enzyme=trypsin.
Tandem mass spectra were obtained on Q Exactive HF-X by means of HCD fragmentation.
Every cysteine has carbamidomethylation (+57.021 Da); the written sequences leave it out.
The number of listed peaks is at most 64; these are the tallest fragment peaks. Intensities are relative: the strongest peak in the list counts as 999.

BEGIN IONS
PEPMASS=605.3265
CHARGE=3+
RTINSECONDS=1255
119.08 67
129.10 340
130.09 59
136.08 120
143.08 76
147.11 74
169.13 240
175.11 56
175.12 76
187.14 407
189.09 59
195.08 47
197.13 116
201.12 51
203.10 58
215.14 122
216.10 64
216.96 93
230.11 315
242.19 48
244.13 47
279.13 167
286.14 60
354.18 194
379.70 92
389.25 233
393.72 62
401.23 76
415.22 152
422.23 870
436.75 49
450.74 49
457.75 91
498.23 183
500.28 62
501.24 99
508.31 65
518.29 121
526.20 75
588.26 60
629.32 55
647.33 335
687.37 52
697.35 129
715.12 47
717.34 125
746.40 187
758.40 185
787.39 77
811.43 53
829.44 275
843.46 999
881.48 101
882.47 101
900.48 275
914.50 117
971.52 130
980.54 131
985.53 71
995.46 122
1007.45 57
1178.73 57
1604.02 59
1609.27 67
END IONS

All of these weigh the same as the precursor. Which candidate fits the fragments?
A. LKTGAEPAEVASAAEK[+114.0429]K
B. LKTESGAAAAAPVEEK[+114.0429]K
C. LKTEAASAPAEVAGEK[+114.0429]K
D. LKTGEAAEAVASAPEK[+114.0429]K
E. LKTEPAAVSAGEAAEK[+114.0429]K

LKTESGAAAAAPVEEK[+114.0429]K (B). b and y ions with a match: 4 for A, 19 for B, 4 for C, 4 for D and 4 for E.

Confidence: 99%
Matched peaks:
147.11 y(1)
389.25 y(2)
518.29 y(3)
647.33 y(4)
746.40 y(5)
843.46 y(6)
422.23 y(6)^2
914.50 y(7)
457.75 y(7)^2
985.53 y(8)
242.19 b(2)
687.37 b(7)
758.40 b(8)
379.70 b(8)^2
829.44 b(9)
415.22 b(9)^2
900.48 b(10)
450.74 b(10)^2
971.52 b(11)
129.10 y(1)-H2O
130.09 y(1)-NH3
500.28 y(3)-H2O
629.32 y(4)-H2O
811.43 b(9)-H2O
882.47 b(10)-H2O
143.08 internal AA
169.13 internal PV-CO
197.13 internal PV
216.10 internal SGA
697.35 internal PVEEK[+114.0429]